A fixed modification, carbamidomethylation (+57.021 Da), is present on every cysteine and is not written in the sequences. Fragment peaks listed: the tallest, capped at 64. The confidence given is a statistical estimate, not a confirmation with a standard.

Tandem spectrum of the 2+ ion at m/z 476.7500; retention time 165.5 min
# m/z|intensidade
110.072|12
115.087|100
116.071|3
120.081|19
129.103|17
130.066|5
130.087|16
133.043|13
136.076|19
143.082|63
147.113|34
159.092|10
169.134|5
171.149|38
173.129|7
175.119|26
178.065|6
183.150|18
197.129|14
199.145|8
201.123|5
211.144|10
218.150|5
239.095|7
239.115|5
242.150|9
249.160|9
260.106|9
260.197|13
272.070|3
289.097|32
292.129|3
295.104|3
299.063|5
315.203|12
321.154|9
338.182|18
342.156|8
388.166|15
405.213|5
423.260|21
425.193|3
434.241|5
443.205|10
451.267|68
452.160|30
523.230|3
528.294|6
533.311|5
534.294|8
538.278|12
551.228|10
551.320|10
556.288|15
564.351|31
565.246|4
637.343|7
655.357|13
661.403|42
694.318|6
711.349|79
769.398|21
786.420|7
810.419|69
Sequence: [Carbamyl]-VVCQYLK, probability 99%
Calculated monoisotopic mass: 951.4848 Da
Share of listed intensity explained: 54%
Protein: Lysosomal Pro-X carboxypeptidase (PRCP, P42785)
Protein positions: 308-314
Measured neutral mass: 951.485 Da
Order taken from the database: none
What each peak is:
147.113	y1
260.197	y2
423.260	y3
551.320	y4
711.349	y5
810.419	y6
143.082	b1
242.150	b2
129.103	y1-H2O
130.087	y1-NH3
533.311	y4-H2O
534.294	y4-NH3
694.318	y5-NH3
115.087	a1
260.106	internal VC
289.097	internal CQ
292.129	internal QY
388.166	internal VCQ
405.213	internal QYL
452.160	internal CQY
551.228	internal VCQY
565.246	internal CQYL
133.043	imm C(cam)
136.076	imm Y

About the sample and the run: The sample is from Homo sapiens. Recorded for this sample: strain: HEK293T; material: cells; method: Q Exactive, data-dependent MS/MS. Peptides were generated by digestion with trypsin. Acquired with HCD fragmentation.